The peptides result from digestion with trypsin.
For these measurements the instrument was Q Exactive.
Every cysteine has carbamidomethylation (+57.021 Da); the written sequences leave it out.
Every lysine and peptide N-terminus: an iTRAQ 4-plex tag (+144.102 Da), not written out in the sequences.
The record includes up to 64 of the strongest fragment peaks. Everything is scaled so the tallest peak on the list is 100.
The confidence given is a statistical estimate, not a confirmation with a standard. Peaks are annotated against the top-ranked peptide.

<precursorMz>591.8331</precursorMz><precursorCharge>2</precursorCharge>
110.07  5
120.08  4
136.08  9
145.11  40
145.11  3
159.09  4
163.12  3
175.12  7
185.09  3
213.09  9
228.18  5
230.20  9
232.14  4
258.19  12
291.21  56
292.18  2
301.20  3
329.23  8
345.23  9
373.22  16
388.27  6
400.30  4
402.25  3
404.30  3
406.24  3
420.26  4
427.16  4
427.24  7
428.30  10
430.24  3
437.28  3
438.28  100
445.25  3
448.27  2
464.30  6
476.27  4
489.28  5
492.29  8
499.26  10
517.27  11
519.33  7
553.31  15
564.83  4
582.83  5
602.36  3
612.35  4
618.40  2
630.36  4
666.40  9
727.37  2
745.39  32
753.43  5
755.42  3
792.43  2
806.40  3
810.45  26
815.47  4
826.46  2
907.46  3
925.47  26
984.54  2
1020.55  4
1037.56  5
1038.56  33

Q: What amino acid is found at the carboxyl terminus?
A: Lysine, K.

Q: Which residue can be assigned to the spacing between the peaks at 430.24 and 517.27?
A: Delta = 87.03; match: serine (S) (residue mass 87.03).

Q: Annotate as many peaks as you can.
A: 291.21: y1 +K, 438.28: y2 +F, 553.31: y3 +D, 666.40: y4 +L, 753.43: y5 +S, 810.45: y6 +G, 925.47: y7 +D, 258.19: b1 +I, 373.22: b2 +D, 430.24: b3 +G, 517.27: b4 +S, 630.36: b5 +L, 745.39: b6 +D, 792.43: y6-H2O, 907.46: y7-H2O, 499.26: b4-H2O, 612.35: b5-H2O, 727.37: b6-H2O, 230.20: a1, 345.23: a2, 402.25: a3, 489.28: a4, 602.36: a5, 582.83: prec-H2O++, 120.08: immonium F, 145.11: cleaved tag

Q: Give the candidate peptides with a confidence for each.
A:
1. IDGSLDFK | almost certain, 99%